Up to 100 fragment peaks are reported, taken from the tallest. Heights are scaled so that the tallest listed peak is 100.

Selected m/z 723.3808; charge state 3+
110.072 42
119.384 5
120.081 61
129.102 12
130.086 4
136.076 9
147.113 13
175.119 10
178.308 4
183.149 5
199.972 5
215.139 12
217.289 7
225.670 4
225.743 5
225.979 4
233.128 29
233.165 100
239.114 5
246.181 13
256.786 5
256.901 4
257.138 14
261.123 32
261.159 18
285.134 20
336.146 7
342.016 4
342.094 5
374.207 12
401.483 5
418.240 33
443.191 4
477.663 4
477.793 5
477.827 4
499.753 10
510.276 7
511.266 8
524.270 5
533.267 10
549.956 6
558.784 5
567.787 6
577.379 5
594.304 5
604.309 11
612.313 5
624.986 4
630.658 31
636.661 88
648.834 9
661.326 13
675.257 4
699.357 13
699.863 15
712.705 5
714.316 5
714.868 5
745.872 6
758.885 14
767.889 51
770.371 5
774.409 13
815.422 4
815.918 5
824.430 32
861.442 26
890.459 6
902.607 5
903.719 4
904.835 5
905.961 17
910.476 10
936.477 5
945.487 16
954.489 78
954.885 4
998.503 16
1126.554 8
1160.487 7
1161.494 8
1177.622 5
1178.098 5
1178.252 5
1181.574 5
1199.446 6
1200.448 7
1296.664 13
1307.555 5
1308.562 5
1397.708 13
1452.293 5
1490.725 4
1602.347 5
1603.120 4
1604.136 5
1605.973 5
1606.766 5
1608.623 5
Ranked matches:
1. FIPYLHTGLQHSLQDSGVR [99%]
Calculated monoisotopic mass: 2167.1174 Da
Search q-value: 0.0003
Protein: Inosine-5'-monophosphate dehydrogenase (A0A0F7SXB9)
Location: 475-493
Neutral mass: 2167.121 Da
Residues whose order the peaks leave open: F1-I2, G8-L9, S16-V18
Peak labels: imm H 110.072 | imm F 120.081 | imm Y 136.076 | y1 175.119 | int PY-28 233.128 | a2 233.165 | int HT 239.114 | int PY 261.123 | b2 261.159 | int IPY 374.207 | y4 418.240 | y9^2 499.753 | int PYLH 511.266 | y5 533.267 | y16^3 604.309 | int PYLHT 612.313 | y17^3 636.661 | y12^2 648.834 | y6 661.326 | y13^2 699.357 | y13^2 isotope 699.863 | y14-18^2 758.885 | y14^2 767.889 | y7 774.409 | y15-18^2 815.422 | y15-17^2 815.918 | y15^2 824.430 | y8 861.442 | y16^2 905.961 | y17-18^2 945.487 | y17^2 954.489 | y9 998.503 | y10 1126.554 | y12 1296.664 | y13 1397.708

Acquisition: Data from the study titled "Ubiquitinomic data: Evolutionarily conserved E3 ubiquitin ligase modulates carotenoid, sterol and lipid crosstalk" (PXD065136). The sample material stems from Phaffia rhodozyma. Sample details: strain: CBS 6938; material: cells; time: 12 h culture; extract: K-ε-GG ubiquitin remnant peptide enrichment. For digestion, trypsin was used. Acquisition: HCD on Q Exactive HF-X.